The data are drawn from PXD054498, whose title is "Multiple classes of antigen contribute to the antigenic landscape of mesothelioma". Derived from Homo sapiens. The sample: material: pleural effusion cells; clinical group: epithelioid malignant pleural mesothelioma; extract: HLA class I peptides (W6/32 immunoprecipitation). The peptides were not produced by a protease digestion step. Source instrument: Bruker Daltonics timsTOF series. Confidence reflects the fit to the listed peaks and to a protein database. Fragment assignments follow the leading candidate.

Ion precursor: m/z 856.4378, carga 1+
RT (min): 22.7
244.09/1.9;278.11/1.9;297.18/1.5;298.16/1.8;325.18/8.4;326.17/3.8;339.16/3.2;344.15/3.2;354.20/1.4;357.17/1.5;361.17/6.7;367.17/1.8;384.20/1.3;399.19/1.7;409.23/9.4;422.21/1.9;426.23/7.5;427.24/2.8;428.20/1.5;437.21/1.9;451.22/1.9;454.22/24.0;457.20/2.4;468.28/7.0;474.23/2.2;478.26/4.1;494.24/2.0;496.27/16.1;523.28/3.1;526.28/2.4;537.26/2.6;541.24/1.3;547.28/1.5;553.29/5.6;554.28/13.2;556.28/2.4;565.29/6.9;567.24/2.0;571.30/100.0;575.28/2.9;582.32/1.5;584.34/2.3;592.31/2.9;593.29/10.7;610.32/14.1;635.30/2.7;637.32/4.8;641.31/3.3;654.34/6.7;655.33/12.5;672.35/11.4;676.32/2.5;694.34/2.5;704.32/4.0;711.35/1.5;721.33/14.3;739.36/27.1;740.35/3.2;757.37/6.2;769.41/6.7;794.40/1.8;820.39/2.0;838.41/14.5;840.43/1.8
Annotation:
244.09,int. NE
325.18,int. PLN
339.16,int. LNE-H2O
357.17,int. LNE
361.17,y3
426.23,int. TPLN
427.24,int. TPLN isotope
454.22,int. PLNE
468.28,a5
478.26,b5-H2O
496.27,b5
523.28,int. PTPLN
553.29,y5-H2O
554.28,y5-NH3
571.30,y5
582.32,a6
592.31,b6-H2O
593.29,b6-NH3
610.32,b6
654.34,y6-H2O
655.33,y6-NH3
672.35,y6
711.35,a7
721.33,b7-H2O
739.36,b7
740.35,b7 isotope
769.41,y7
838.41,precursor-H2O
What it could be:
- SPTPLNEV (near certain, 99%)
Molecular formula: C37H61N9O14
Calculated monoisotopic mass: 855.4338 Da
Matched intensity: 77%
Cleavages seen: 6 of 7
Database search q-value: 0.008
From protein: Membrane-spanning 4-domains subfamily A member 4A (MS4A4A, Q96JQ5)
Protein's organism: Homo sapiens
Residues whose order the peaks leave open: P4-L5